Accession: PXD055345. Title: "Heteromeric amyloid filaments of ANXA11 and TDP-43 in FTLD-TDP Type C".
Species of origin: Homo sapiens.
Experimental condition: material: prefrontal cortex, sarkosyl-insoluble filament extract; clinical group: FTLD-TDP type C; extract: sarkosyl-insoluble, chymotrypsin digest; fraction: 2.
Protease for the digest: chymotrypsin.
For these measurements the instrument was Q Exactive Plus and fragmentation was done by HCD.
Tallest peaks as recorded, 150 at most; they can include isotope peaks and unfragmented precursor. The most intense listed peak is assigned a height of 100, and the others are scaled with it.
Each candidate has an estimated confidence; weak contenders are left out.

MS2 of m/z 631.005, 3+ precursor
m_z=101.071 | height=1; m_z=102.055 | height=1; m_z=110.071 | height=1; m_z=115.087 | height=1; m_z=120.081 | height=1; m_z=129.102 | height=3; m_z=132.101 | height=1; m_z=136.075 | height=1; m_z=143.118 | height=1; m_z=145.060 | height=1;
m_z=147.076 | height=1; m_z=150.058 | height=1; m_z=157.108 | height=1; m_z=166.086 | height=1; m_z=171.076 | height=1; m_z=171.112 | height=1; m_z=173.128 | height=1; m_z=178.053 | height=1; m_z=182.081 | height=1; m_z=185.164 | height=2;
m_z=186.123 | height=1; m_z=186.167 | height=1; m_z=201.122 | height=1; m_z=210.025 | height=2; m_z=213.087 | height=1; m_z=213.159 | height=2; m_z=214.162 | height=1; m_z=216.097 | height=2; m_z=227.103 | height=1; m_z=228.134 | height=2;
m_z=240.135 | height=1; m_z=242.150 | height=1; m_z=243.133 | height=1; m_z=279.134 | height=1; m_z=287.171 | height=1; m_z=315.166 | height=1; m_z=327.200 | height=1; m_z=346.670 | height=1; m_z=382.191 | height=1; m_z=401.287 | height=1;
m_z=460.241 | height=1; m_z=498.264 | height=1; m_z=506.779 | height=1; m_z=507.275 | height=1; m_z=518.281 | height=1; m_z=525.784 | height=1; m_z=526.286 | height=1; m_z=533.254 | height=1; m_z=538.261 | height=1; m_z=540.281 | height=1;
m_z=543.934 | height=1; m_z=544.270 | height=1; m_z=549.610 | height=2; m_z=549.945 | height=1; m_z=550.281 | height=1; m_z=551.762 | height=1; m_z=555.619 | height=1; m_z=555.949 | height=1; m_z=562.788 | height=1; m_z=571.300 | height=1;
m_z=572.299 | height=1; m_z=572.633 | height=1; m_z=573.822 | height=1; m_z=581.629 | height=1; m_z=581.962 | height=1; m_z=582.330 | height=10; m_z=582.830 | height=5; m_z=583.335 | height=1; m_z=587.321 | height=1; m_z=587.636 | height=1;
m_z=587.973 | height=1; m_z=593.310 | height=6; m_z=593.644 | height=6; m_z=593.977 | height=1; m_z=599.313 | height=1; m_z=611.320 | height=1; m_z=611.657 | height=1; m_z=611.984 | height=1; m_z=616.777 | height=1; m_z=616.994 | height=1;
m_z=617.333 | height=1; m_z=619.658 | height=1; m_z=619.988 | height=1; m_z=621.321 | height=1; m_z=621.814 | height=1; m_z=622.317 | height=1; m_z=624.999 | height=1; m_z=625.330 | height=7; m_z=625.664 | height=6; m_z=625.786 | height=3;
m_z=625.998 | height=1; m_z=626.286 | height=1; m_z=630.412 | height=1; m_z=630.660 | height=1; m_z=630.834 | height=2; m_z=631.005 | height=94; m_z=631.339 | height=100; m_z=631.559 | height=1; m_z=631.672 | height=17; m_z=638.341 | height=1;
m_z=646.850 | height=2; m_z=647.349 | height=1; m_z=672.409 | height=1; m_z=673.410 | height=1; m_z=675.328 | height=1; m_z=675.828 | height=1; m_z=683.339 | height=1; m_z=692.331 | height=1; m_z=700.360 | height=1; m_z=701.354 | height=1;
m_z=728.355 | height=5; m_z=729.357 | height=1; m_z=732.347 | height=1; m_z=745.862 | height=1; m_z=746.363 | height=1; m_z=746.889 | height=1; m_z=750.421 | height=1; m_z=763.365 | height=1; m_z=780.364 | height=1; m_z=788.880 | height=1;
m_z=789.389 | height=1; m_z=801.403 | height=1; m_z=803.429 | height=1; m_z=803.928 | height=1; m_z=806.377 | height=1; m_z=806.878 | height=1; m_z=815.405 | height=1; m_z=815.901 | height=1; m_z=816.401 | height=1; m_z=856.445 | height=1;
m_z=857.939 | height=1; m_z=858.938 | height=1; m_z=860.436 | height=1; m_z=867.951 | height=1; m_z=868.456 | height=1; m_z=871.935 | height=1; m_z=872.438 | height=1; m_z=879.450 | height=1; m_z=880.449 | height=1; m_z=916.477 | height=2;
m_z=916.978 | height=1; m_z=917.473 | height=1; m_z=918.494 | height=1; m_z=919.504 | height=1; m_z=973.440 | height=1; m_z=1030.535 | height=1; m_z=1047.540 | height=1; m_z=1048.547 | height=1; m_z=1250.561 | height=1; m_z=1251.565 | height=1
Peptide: RELAEEKREGYERLL
Est. probability: 0.99
Mods: none
Elemental formula: C81H135N25O27
Monoisotopic mass: 1889.9959 Da
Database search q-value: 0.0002
Organism: Homo sapiens
Precursor neutral mass: 1889.993 Da
Order not shown by the fragments: A4-E5, G10-E12, R13-L14
Fragment assignments:
102.055  imm(E)
132.101  y(1)
136.075  imm(Y)
401.287  y(3)
498.264  b(8)-NH3++
506.779  b(8)++
518.281  y(8)++
562.788  b(9)-NH3++
571.300  b(9)++
582.330  y(9)++
582.830  y(9)++ 13C
583.335  y(9)++ 13C2
599.313  b(5)
624.999  parent-H2O+++
625.330  parent-NH3+++
625.664  parent-NH3+++ 13C
625.998  parent-NH3+++ 13C2
631.005  parent+++
631.339  parent+++ 13C
631.672  parent+++ 13C2
638.341  y(10)-NH3++
646.850  y(10)++
647.349  y(10)++ 13C
700.360  a(6)
728.355  b(6)
729.357  b(6) 13C
745.862  b(12)++
746.363  b(12)++ 13C
746.889  y(12)++
803.429  y(13)++
803.928  y(13)++ 13C
815.405  b(13)-NH3++
815.901  b(13)-NH3++ 13C
816.401  b(13)-NH3++ 13C2
856.445  b(7)
867.951  y(14)++
868.456  y(14)++ 13C
871.935  b(14)-NH3++
872.438  b(14)-NH3++ 13C
879.450  y(7)
880.449  y(7) 13C